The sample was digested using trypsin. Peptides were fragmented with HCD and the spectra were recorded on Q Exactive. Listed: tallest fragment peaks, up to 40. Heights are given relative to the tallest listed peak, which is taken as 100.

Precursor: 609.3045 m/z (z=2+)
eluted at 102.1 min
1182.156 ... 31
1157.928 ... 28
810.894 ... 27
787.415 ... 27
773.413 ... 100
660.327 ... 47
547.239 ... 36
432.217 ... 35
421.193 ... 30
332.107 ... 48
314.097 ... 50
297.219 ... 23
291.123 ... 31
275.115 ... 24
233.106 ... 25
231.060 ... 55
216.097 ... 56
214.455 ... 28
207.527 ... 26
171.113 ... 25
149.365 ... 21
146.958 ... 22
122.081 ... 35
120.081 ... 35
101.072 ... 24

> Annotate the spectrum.
432.217 y5, 547.239 y6 +D, 660.327 y7 +L, 773.413 y8 +I, 231.060 b2 +DD, 332.107 b3 +T, 314.097 b3-H2O

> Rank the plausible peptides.
DDTIILDGGGNK, probability 99%

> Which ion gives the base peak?
m/z 773.413 represents y8, namely the last 8 residues (ILDGGGNK), charge 1+.

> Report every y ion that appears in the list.
y5, y6, y7 and y8.

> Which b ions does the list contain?
b2 and b3.